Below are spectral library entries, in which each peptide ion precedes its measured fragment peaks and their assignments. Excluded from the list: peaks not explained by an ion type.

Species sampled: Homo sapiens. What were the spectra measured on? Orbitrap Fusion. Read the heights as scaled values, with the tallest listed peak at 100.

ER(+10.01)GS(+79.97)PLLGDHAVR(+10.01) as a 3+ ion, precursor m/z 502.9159
185.128: 17% "y1"
246.651: 25% "y4^2"
260.132: 21% "b5-98^2"
284.196: 13% "y2"
332.676: 20% "y6^2"
355.235: 28% "y3"
389.218: 21% "y7^2"
422.206: 55% "b7^2"
470.259: 34% "precursor-98^3"
492.297: 59% "y4"
519.259: 31% "b5-98"
607.324: 14% "y5"
632.346: 33% "b6-98"
664.347: 100% "y6"
702.332: 12% "a6"
712.311: 14% "b6-18"
730.326: 22% "b6"
777.431: 53% "y7"
Reliability: 99%

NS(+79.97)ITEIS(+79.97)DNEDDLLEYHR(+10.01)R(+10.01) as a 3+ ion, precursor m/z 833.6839
184.072: 16% "b2-98"
185.127: 13% "y1"
231.098: 5% "TE internal"
282.049: 9% "b2"
297.156: 40% "b3-98"
398.204: 11% "b4-98"
503.791: 17% "y7^2"
527.249: 8% "b5-98"
561.304: 17% "y8^2"
618.816: 6% "y9^2"
651.356: 6% "y4"
740.360: 37% "y11^2"
797.875: 12% "y12^2"
881.374: 10% "y13^2"
888.927: 65% "y14-98^2"
953.449: 28% "y15-98^2"
1003.973: 100% "y16-98^2"
1006.578: 8% "y7"
1052.967: 6% "y16^2"
1060.519: 6% "y17-98^2"
Reliability: 99%

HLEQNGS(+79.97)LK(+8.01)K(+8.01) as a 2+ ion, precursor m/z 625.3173
137.117: 90% "y1-18"
155.128: 25% "y1"
223.156: 51% "a2"
251.152: 59% "b2"
273.226: 8% "y2-18"
291.238: 18% "y2"
362.181: 10% "b3-18"
576.334: 100% "precursor-98^2"
662.299: 7% "b6-17"
772.470: 7% "y7-98"
861.425: 18% "b8-98"
901.517: 37% "y8-98"
999.500: 6% "y8"
1014.600: 25% "y9-98"
Reliability: 99%